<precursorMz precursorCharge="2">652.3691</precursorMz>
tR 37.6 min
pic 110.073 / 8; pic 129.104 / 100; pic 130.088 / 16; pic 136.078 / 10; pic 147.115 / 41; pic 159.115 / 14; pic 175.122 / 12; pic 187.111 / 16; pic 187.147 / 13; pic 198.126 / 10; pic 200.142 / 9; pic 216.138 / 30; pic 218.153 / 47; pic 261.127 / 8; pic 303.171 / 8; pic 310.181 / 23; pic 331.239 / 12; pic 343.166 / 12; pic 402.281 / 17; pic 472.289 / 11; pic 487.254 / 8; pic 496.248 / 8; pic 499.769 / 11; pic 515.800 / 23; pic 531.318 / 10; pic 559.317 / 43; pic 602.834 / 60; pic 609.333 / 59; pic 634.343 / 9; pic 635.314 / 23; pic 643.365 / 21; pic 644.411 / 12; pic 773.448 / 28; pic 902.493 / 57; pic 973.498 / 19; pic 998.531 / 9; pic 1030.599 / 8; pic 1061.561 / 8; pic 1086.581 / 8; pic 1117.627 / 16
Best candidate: VSSKEEIEALAK
Match probability: 0.99
PTMs: none
Elemental formula: C56H98N14O21
Theoretical neutral mass: 1302.7031 Da
Precursor mass error: +15.8 ppm
Share of listed intensity explained: 74%
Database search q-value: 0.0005
Precursor neutral mass: 1302.724 Da
Order not shown by the fragments: none
Explained peaks:
129.104	y1-H2O
130.088	y1-NH3
147.115	y1
159.115	a2
187.111	b2
198.126	int(SK-H2O)
200.142	y2-H2O
216.138	int(SK)
218.153	y2
303.171	int(SSK)
331.239	y3
402.281	y4
487.254	b9^2+
515.800	y9^2+
531.318	y5
559.317	y10^2+
602.834	y11^2+
643.365	prec-H2O^2+
644.411	y6
773.448	y7
902.493	y8
973.498	b9
1030.599	y9
1086.581	b10
1117.627	y10

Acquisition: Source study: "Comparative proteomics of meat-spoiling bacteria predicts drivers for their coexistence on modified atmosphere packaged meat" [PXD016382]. Experimental condition: material: bacterial cells; medium: meat simulation medium; time: exponential growth phase. The protein sample was treated with trypsin for digestion. Acquisition: HCD on Q Exactive HF-X.